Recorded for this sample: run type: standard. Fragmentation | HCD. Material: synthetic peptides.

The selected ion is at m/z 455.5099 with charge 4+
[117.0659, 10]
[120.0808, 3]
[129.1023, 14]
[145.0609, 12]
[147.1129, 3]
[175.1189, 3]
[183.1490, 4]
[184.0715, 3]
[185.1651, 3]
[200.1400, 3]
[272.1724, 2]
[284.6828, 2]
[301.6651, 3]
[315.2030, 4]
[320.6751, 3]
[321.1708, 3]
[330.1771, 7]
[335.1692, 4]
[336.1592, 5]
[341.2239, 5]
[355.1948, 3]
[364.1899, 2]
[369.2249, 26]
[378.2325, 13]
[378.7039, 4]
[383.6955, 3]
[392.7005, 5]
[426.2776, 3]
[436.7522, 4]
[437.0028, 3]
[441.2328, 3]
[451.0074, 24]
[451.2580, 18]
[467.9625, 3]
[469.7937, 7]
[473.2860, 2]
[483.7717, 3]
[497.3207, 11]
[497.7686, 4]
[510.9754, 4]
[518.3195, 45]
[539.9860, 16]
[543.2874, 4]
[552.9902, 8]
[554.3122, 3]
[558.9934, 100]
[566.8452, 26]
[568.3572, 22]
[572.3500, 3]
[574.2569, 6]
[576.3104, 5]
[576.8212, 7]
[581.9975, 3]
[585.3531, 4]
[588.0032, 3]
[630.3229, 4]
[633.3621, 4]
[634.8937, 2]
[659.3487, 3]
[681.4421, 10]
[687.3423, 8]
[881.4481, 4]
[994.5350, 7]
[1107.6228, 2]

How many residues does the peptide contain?
A total of 18 residues.

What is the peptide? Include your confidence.
GSGSERLPPSGLLAKPPR (very strong)

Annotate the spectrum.
a2+ 117.07
b2+ 145.06
y1+ 175.12
b3-H2O+ 184.07
int. AK 200.14
y2+ 272.17
y5++ 284.68
b7-H2O++ 335.17
y6++ 341.22
int. PSGL 355.19
y3+ 369.22
y11+++ 378.23
b8-H2O++ 383.70
b8++ 392.70
y8++ 426.28
precursor-H2O++++ 451.01
precursor-NH3++++ 451.26
y13+++ 467.96
y9++ 469.79
y4+ 497.32
y14+++ 510.98
y10++ 518.32
y15+++ 539.99
y16+++ 558.99
y11++ 566.85
y5+ 568.36
b6+ 574.26
y17+++ 588.00
a7+ 659.35
y6+ 681.44
b7+ 687.34
b9+ 881.45

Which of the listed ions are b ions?
b2, b6, b7, b8 and b9.